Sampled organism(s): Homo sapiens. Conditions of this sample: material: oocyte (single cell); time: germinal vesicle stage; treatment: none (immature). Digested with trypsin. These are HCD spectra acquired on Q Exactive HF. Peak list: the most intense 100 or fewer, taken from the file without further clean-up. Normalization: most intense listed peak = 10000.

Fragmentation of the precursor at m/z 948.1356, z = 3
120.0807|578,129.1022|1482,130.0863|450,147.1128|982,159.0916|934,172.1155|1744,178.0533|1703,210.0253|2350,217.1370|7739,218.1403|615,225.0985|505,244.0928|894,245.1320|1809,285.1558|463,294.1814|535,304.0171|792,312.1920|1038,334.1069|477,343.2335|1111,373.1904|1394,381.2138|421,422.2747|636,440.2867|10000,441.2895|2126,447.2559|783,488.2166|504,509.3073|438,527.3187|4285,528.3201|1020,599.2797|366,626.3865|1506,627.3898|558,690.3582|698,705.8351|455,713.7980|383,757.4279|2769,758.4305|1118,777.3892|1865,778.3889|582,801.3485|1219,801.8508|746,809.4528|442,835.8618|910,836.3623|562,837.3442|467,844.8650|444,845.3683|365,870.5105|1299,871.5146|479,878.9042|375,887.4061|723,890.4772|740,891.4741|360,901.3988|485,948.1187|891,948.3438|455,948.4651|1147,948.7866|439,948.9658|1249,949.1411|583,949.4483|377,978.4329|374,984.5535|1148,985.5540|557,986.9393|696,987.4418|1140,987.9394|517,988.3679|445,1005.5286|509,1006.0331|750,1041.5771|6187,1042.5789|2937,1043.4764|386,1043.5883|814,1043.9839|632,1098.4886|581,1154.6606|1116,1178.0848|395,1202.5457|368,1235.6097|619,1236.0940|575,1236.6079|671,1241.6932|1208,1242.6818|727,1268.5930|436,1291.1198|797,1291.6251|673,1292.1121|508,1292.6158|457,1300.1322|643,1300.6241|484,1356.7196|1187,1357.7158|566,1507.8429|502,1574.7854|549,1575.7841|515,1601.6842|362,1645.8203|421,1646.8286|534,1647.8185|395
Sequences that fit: {"MIQDTEDHKVASMDSIGNLMVSPPVK": "99%"}
Chemical formula: C120H200N32O41S3; Precursor mass error: +4.9 ppm; Intensity explained: 73%; Bond coverage: 19 of 25; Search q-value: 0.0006; Protein's organism: Homo sapiens
Assigned peaks: 147.1128 = y1 +K | 343.2335 = y3 +PV | 440.2867 = y4 +P | 527.3187 = y5 +S | 626.3865 = y6 +V | 757.4279 = y7 +M | 870.5105 = y8 +L | 984.5535 = y9 +N | 1041.5771 = y10 +G | 1154.6606 = y11 +I | 1241.6932 = y12 +S | 1356.7196 = y13 +D | 1574.7854 = y15 +SM | 1645.8203 = y16 +A | 1005.5286 = y19(2+) +HKV | 1178.0848 = y22(2+) +TED | 1235.6097 = y23(2+) +D | 245.1320 = b2 +MI | 373.1904 = b3 +Q | 488.2166 = b4 +D | 1098.4886 = b9 | 599.2797 = b10(2+) +V | 1268.5930 = b11 +A | 1601.6842 = b14 +SMD | 801.3485 = b14(2+) | 844.8650 = b15(2+) +S | 901.3988 = b16(2+) +I | 986.9393 = b18(2+) +GN | 1043.4764 = b19(2+) +L | 129.1022 = y1-H2O | 130.0863 = y1-NH3 | 422.2747 = y4-H2O | 509.3073 = y5-H2O | 1291.1198 = y24-NH3(2+) | 835.8618 = b15-H2O(2+) | 978.4329 = b18-NH3(2+) | 217.1370 = a2 | 244.0928 = internal QD | 285.1558 = internal IGN | 294.1814 = internal PPV | 334.1069 = internal SMD | 381.2138 = internal VSPP | 218.1403 = a2 M+1 | 441.2895 = y4 M+1 | 528.3201 = y5 M+1 | 627.3898 = y6 M+1 | 758.4305 = y7 M+1 | 801.8508 = b14(2+) M+1 | 836.3623 = b15-H2O(2+) M+1 | 845.3683 = b15(2+) M+1 | 871.5146 = y8 M+1 | 985.5540 = y9 M+1 | 987.4418 = b18(2+) M+1 | 987.9394 = b18(2+) M+2 | 1006.0331 = y19(2+) M+1 | 1042.5789 = y10 M+1 | 1043.5883 = y10 M+2 | 1043.9839 = b19(2+) M+1 | 1291.6251 = y24-NH3(2+) M+1 | 1357.7158 = y13 M+1 | 1575.7841 = y15 M+1 | 1646.8286 = y16 M+1 | 1647.8185 = y16 M+2